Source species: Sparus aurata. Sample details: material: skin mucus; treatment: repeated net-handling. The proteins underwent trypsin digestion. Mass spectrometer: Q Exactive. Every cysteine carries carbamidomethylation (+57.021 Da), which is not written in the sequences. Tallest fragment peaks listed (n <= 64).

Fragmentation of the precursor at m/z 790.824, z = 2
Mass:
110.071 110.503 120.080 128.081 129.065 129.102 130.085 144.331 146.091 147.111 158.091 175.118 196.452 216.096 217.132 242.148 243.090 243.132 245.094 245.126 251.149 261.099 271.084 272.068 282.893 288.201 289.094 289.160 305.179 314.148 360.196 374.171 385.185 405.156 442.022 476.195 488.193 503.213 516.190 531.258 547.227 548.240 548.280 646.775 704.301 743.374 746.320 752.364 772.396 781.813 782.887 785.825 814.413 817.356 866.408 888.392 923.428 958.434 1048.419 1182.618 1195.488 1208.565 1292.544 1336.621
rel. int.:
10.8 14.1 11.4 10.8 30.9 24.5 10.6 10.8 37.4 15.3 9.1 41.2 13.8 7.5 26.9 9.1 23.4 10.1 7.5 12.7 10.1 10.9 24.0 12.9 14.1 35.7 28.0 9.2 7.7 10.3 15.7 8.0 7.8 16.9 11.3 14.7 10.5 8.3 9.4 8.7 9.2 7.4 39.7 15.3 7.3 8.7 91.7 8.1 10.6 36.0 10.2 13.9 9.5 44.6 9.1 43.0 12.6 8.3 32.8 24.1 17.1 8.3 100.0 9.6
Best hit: QCPFCAAPCEAGGR
Match confidence: confident, 99%
PTMs: only the fixed ones
Monoisotopic mass: 1579.6330 Da
Bonds covered: 9 of 13
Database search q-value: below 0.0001
Protein: Si:dkey-85k7.12 (A0A671UPQ6)
Position in protein: 1326-1339
Fragment matches: 120.080: Imm-F, 129.065: int. AG, 158.091: y1-17, 175.118: y1, 217.132: int. PF-28, 245.126: int. PF, 261.099: a2, 271.084: b2-18, 272.068: b2-17, 289.094: b2, 289.160: y3, 360.196: y4, 405.156: int. CPF, 476.195: int. PFCA, 516.190: b4-17, 547.227: int. PFCAA, 646.775: y12(2+), 746.320: y7, 781.813: precursor-18(2+), 817.356: y8, 888.392: y9, 1048.419: y10, 1195.488: y11, 1292.544: y12
Probable second peptide in the scan: LAGASPATVAAAGGGASPR (2+), giving 242.148: b3, 743.374: y9, 814.413: y10, 1182.618: y14